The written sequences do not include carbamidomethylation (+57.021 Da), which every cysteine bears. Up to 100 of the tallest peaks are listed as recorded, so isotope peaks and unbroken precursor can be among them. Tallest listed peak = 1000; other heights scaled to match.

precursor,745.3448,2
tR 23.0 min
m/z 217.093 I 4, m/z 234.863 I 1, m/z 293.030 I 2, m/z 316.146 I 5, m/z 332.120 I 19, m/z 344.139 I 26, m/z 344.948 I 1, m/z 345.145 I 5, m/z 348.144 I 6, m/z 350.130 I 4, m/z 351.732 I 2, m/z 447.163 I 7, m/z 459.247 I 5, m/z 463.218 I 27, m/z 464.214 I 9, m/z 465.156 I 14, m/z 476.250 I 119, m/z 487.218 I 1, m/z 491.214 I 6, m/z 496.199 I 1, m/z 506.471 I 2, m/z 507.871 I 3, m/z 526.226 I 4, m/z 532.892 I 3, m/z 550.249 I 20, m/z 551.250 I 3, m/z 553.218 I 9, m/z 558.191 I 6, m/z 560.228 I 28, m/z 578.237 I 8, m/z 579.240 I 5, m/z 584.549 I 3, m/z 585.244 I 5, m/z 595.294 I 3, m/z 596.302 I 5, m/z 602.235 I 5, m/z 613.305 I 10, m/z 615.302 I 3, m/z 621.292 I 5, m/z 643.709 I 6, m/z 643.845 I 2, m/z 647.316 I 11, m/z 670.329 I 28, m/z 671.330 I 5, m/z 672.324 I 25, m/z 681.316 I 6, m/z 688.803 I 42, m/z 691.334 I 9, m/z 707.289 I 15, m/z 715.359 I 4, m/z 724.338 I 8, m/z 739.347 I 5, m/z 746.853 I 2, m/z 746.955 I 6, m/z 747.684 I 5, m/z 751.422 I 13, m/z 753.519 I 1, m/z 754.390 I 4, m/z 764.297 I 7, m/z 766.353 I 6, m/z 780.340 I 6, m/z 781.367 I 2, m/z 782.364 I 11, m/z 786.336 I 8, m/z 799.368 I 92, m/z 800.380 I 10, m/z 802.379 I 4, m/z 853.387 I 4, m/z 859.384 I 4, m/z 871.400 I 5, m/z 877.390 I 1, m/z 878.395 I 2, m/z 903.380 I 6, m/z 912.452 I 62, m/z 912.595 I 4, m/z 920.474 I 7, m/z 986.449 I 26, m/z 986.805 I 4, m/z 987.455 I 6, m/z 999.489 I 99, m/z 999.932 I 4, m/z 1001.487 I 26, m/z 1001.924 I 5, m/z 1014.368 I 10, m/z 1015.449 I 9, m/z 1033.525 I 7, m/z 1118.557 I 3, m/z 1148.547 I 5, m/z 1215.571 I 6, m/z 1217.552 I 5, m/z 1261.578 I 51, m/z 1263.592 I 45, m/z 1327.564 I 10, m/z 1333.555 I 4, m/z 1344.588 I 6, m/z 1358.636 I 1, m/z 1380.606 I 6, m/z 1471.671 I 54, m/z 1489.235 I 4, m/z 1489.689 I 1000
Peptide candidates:
1. LDDFSLEGHPMTK (0.99)
Mods: none
Calculated mass: 1488.6919 Da
Cleavages seen: 9 of 12
From protein: Phytanoyl-CoA dioxygenase (PDIGIT_LOCUS6020, A0A9W4UB52)
Protein positions: 40-52
Measured neutral mass: 1488.675 Da
Order not shown by the fragments: P10-K13
Peak annotations:
ion	m/z
a3	316.146
int DFS-H2O	332.120
b3	344.139
b3 isotope	345.145
int DFS	350.130
a4	463.218
int DDFS	465.156
y4	476.250
b4	491.214
a5	550.249
a5 isotope	551.250
b5-H2O	560.228
b5	578.237
b5 isotope	579.240
y5-H2O	595.294
y5	613.305
y6	670.329
y6 isotope	671.330
y12++	688.803
y7-H2O	781.367
y7	799.368
b8-H2O	859.384
b8	877.390
y8	912.452
y9	999.489
y11	1261.578
p	1489.689

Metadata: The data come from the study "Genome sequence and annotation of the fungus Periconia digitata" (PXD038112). Sample species: Periconia digitata. The sample: strain: Y3 (CNCM I-4278); material: mycelium. Cleaved with trypsin. The data come from timsTOF Pro.